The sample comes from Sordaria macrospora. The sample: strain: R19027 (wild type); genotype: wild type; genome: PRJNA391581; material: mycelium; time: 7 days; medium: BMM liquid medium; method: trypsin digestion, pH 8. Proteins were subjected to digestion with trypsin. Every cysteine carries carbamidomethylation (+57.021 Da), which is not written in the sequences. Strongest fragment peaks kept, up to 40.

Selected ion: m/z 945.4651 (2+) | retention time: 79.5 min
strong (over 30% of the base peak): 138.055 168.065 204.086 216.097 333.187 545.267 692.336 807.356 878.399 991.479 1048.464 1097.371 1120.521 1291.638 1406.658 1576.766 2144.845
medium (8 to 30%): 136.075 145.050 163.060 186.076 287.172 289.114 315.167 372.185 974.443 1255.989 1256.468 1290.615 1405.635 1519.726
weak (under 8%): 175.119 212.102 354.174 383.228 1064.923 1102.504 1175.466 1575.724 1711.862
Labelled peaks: y1 = 175.119, b3 = 216.097, a4 = 287.172, b4 = 315.167, y3 = 333.187, b5-H2O = 354.174, b5 = 372.185, y5 = 545.267, y6 = 692.336, y7 = 807.356, y8 = 878.399, y9-NH3 = 974.443, y9 = 991.479, y10-H2O = 1102.504, y10 = 1120.521, y12 = 1290.615, y13 = 1405.635
Putative IDs:
#1 SGAVGLDGLELADFPDTGR (99%)
Modifications: none; Formula: C81H128N22O30; Theoretical neutral mass: 1888.9167 Da; Mass error: -0.5 ppm; Cleavages seen: 13 of 18; Source protein: Suppressor of anucleate metulae protein B (SMACR_06115, A0A8S9A2U7); Location: 17-35; Organism: Sordaria macrospora; Order taken from the database: S1-A3, G8-L9, P15-D16, T17-G18